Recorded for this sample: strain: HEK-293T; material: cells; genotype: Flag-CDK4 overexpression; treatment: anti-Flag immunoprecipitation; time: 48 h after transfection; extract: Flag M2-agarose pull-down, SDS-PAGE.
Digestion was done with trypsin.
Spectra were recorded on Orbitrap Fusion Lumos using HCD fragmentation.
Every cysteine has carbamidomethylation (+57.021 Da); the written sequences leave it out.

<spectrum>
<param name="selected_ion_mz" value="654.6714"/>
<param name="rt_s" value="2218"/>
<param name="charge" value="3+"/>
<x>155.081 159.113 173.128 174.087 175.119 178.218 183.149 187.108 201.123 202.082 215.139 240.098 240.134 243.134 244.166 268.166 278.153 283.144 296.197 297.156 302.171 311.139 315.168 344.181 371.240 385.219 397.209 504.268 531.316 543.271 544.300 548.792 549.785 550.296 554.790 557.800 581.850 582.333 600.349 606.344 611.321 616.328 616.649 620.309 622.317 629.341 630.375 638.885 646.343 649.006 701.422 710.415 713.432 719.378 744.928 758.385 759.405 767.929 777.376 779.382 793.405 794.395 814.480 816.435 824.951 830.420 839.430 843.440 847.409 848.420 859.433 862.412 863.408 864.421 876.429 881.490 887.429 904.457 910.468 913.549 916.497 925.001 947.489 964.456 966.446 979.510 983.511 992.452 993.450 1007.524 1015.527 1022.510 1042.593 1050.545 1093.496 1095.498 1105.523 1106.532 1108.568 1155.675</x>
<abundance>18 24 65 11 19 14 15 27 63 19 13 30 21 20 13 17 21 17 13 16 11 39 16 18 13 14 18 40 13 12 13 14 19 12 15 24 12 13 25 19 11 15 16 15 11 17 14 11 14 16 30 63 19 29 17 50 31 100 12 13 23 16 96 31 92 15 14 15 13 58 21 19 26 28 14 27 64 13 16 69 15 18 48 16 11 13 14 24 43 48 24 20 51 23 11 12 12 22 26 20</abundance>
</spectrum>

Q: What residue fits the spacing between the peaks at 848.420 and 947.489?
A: Observed 99.069, residue mass 99.068, matched to valine (V).

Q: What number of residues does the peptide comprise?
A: A total of 16 residues.

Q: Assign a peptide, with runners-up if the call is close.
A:
1. DRLPFEEKVEVENVMK | 99%

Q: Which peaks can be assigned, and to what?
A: 278.153 [y2], 385.219 [b3], 548.792 [b9-H2O++], 557.800 [b9++], 616.328 [y15+++], 620.309 [y5], 622.317 [b10++], 629.341 [b5], 719.378 [y6], 758.385 [b6], 793.405 [b13++], 848.420 [y7], 859.433 [a7], 887.429 [b7], 947.489 [y8], 1015.527 [b8]